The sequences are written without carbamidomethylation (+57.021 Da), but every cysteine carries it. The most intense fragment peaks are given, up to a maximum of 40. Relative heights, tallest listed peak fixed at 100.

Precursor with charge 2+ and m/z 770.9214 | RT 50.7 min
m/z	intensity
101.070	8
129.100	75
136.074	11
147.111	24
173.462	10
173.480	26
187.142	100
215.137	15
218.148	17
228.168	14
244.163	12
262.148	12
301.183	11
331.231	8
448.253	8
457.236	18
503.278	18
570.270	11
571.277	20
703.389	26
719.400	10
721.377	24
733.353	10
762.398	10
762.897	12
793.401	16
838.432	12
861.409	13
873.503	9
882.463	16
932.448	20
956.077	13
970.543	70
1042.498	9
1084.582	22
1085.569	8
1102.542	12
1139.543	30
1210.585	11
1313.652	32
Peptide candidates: {"VKNDNPGISIGDIAK": "very strong"}
Modifications: none | Molecular formula: C66H113N19O23 | Calculated monoisotopic mass: 1539.8257 Da | Precursor error: +1.7 ppm | Explained intensity: 53% | Backbone bonds with an ion: 10 of 14 | Stretches of unproven order: N3-D4, G7-I8, S9-I10, G11-D12
Fragment assignments: 129.100 (y1-H2O) | 147.111 (y1) | 218.148 (y2) | 228.168 (b2) | 331.231 (y3) | 457.236 (b4) | 503.278 (y5) | 571.277 (b5) | 703.389 (y7) | 721.377 (y14^2) | 762.398 (precursor-NH3^2) | 762.897 (precursor-NH3^2 M+1) | 838.432 (b8) | 873.503 (y9) | 970.543 (y10) | 1084.582 (y11) | 1210.585 (b12) | 1313.652 (y13)
Probable second peptide in the scan: TLSAGSHAEHDGKPYCNNPCYSALFGPK (4+, m/z 770.35): 215.137 (b2) | 244.163 (y2) | 301.183 (y3) | 448.253 (y4) | 719.400 (y7) | 882.463 (y8) | 1139.543 (y10)

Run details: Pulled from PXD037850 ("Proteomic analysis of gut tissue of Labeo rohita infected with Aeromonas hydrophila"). Organism of origin: Labeo rohita. Proteomic comparison of intestine tissue of Labeo rohita (rohu) infected with Aeromonas hydrophila versus PBS-injected controls, sampled 48 hours after challenge. Label-free discovery proteomics on four pooled samples per group, with targeted SRM validation. Sample details: material: intestine tissue; treatment: vehicle (PBS injection); time: 48 hours post infection. The sample was digested using trypsin. Recorded with HCD fragmentation (instrument: Orbitrap Fusion).